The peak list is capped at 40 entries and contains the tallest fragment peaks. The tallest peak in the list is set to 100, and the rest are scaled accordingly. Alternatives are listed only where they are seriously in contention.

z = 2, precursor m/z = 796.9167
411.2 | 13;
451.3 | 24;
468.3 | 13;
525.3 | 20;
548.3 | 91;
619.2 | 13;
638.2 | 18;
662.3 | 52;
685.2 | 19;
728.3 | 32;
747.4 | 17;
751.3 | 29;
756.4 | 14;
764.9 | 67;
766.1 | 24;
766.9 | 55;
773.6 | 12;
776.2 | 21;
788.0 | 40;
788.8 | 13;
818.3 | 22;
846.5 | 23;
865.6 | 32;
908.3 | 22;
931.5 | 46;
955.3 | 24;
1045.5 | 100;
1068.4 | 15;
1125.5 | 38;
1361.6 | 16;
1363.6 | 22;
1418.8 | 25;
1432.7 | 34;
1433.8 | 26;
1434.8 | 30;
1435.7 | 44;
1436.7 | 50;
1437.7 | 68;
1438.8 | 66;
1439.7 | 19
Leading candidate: [TMTpro]-YGLQVGGAAC[Carbamidomethyl]HR
Reliability: 0.99
Other candidates: -
PTMs: a TMTpro tag on the N-terminus and carbamidomethylation on C10 | Formula: C62[13C]7H110N20[15N]2O19S | Matched intensity: 20% | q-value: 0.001 | Species: Mus musculus | Precursor neutral mass: 1591.819 Da
Ion assignments: 728.3 is y7 | 955.3 is y9 +QV | 1068.4 is y10 +L | 1125.5 is y11 +G | 468.3 is b1 +[TMTpro]-Y | 525.3 is b2 +G | 638.2 is b3 +L | 865.6 is b5 +QV | 1418.8 is b11 | 788.0 is parent-H2O(2+)

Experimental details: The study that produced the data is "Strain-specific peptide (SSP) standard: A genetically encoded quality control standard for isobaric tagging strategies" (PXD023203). Organism of origin: Mus musculus. Experimental condition: material: liver; mixed channels: liver from 8 mouse strains (129S1/SvImJ, A/J, C57BL/6J, CAST/EiJ, NOD/ShiLtJ, NZO/HlLtJ, PWK/PhJ, WSB/EiJ). Proteins were subjected to digestion with trypsin. Measured on Orbitrap Eclipse (CID). Fragments were measured at unit resolution, so match them within 0.5 m/z.